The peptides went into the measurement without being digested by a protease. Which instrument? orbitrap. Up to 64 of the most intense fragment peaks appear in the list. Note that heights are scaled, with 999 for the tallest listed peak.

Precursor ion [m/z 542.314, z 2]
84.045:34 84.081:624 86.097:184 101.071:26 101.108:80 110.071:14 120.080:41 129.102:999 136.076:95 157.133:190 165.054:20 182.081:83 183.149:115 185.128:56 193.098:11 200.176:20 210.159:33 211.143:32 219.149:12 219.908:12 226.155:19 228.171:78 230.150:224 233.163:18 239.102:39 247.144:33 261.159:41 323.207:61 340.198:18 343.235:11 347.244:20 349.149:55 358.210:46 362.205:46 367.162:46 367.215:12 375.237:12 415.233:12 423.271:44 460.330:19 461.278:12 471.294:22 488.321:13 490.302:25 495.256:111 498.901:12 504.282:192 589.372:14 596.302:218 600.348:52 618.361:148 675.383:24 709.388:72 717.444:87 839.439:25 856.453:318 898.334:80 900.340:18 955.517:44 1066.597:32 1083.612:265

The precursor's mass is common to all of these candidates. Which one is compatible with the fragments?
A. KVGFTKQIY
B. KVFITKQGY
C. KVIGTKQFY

Pick B, KVFITKQGY. Totals of matched b and y ions: 4 for A, 13 for B and 4 for C.

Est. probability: 0.99
Ions assigned:
immonium Q-NH3 84.045
immonium K-NH3 84.081
immonium L/I 86.097
immonium Q 101.071
a1 101.108
immonium F 120.080
immonium Y 136.076
y1 182.081
a2 200.176
b2-H2O 210.159
b2-NH3 211.143
b2 228.171
y2 239.102
internal ITK 343.235
a3 347.244
y3-H2O 349.149
b3-NH3 358.210
internal FIT 362.205
y3 367.162
b3 375.237
internal TKQG 415.233
b7(2+) 423.271
a4 460.330
internal VFIT 461.278
b4-NH3 471.294
b4 488.321
internal FITK 490.302
y4 495.256
b5 589.372
y5 596.302
y6 709.388
y7-NH3 839.439
y7 856.453
y8 955.517
precursor 1083.612